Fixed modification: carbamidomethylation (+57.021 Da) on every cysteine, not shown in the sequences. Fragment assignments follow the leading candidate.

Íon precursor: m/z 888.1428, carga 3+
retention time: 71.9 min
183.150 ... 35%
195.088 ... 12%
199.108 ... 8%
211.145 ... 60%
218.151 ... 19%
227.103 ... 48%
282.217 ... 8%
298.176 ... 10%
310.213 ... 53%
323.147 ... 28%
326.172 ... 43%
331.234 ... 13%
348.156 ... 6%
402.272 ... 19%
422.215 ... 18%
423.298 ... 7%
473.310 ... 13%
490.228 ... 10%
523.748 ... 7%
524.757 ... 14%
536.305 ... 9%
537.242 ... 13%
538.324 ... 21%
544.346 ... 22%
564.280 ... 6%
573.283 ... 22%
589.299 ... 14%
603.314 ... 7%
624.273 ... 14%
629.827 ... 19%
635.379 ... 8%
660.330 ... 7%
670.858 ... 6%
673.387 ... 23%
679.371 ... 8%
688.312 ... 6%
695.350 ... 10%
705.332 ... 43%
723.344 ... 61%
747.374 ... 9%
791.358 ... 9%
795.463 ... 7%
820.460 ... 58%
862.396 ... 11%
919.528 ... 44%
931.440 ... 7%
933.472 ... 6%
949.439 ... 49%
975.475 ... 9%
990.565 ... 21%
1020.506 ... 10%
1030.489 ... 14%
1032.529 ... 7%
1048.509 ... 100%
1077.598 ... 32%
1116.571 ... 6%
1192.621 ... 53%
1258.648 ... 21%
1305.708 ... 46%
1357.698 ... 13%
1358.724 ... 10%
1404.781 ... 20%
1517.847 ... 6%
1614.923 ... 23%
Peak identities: 183.150: PL-CO internal, 195.088: b2, 199.108: PE-CO internal, 211.145: PL internal, 218.151: y2, 227.103: PE internal, 310.213: VPL internal, 323.147: b3, 326.172: VPE internal, 331.234: y3, 348.156: FEA internal, 402.272: y4, 422.215: b4, 423.298: PLVI internal, 473.310: y5, 524.757: b10++, 537.242: b5, 538.324: PLVID internal, 544.346: y6, 564.280: b11-H2O++, 573.283: b11++, 624.273: b6, 629.827: b12++, 635.379: PEVPLV internal, 673.387: y7, 695.350: a7, 705.332: b7-H2O, 723.344: b7, 820.460: y8, 919.528: y9, 931.440: b9-H2O, 949.439: b9, 990.565: y10, 1020.506: a10, 1030.489: b10-H2O, 1048.509: b10, 1077.598: y11, 1192.621: y12, 1258.648: b12, 1305.708: y13, 1404.781: y14, 1517.847: y15, 1614.923: y16
Top hit: GHQVN(deam)SVPEVPLVIDSAVFEAAAIAK
Reliability: 0.99
Competing matches: none in contention
PTMs: deamidation on N5; Calculated monoisotopic mass: 2661.4014 Da; Share of listed intensity explained: 87%; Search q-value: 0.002; Order taken from the database: G1-H2, P8-E9, A25-K26

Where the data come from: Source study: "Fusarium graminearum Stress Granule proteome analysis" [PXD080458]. Derived from Fusarium graminearum. Sample details: extract: stress granule-enriched fraction. Enzyme: trypsin. Acquired on Q Exactive.